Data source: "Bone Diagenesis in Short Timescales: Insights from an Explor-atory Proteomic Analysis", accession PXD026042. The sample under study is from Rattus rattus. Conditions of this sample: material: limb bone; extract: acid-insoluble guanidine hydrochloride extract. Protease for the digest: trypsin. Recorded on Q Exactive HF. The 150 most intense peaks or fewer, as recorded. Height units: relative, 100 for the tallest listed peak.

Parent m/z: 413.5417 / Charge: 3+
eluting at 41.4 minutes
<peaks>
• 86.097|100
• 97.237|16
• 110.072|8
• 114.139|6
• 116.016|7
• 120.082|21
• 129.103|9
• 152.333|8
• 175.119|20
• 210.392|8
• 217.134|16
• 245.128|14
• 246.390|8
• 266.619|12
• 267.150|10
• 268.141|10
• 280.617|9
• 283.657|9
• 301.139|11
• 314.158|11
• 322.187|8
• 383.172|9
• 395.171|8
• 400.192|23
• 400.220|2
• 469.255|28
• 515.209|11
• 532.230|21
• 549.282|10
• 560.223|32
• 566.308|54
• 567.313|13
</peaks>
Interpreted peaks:
175.119  y1
322.187  y2
469.255  y3
566.308  y4
283.657  y4 2+
400.192  b3
560.223  b4
280.617  b4 2+
549.282  y4-NH3
268.141  b2-NH3
383.172  b3-NH3
532.230  a4
217.134  int PF-CO
245.128  int PF
86.097  immonium L/I
120.082  immonium F
567.313  y4 isotope
Candidates:
1) QRDC[+57.0215]IPFFR, 0.99
Mods: carbamidomethylation on C4; Monoisotopic mass: 1237.6026 Da; Intensity explained: 75%; Bond coverage: 6 of 8; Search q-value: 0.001; From protein: Eosinophil peroxidase (Epx, D3ZSY4); Protein positions: 279-287; Measured neutral mass: 1237.603 Da